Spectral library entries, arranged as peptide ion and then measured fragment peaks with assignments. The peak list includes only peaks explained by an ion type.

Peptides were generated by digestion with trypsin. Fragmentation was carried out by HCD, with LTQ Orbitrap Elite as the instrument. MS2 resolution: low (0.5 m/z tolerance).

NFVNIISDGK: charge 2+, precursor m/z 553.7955
120.05 Th / 33 F immonium
129.09 Th / 12 y1-H2O
147.10 Th / 4 y1
204.14 Th / 14 y2
234.09 Th / 100 a2
244.16 Th / 4 b2-H2O
262.14 Th / 49 b2
302.20 Th / 5 y3-NH3
319.17 Th / 7 y3
344.11 Th / 5 b3-NH3
361.19 Th / 30 b3
362.19 Th / 8 b3 isotope
388.13 Th / 4 y4-H2O
406.13 Th / 33 y4
458.19 Th / 4 b4-NH3
475.21 Th / 7 b4
502.34 Th / 7 y5-NH3
519.33 Th / 35 y5
520.32 Th / 5 y5 isotope
588.39 Th / 3 b5
632.41 Th / 16 y6
729.46 Th / 5 y7-NH3
746.45 Th / 65 y7
747.45 Th / 18 y7 isotope
845.53 Th / 79 y8
846.55 Th / 25 y8 isotope
Match probability: 0.99

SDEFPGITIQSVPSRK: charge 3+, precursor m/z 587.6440
175.09 Th / 14 a2
203.06 Th / 38 b2
304.10 Th / 3 a3
314.14 Th / 6 b3-H2O
332.11 Th / 41 b3
415.18 Th / 3 b8-H2O 2+
428.54 Th / 9 y12 3+
451.17 Th / 5 a4
479.19 Th / 6 b4
487.36 Th / 35 y4
488.30 Th / 8 y4 isotope
508.56 Th / 7 y9 2+
593.58 Th / 12 y11 2+
633.19 Th / 10 b6
634.01 Th / 4 b6 isotope
641.88 Th / 100 y12 2+
673.40 Th / 19 y6
674.35 Th / 7 y6 isotope
715.67 Th / 36 y13 2+
780.10 Th / 15 y14 2+
801.53 Th / 21 y7
802.55 Th / 8 y7 isotope
837.70 Th / 3 y15 2+
914.62 Th / 10 y8
915.71 Th / 4 y8 isotope
1015.67 Th / 14 y9
1016.60 Th / 9 y9 isotope
1185.68 Th / 3 y11
Match probability: 0.99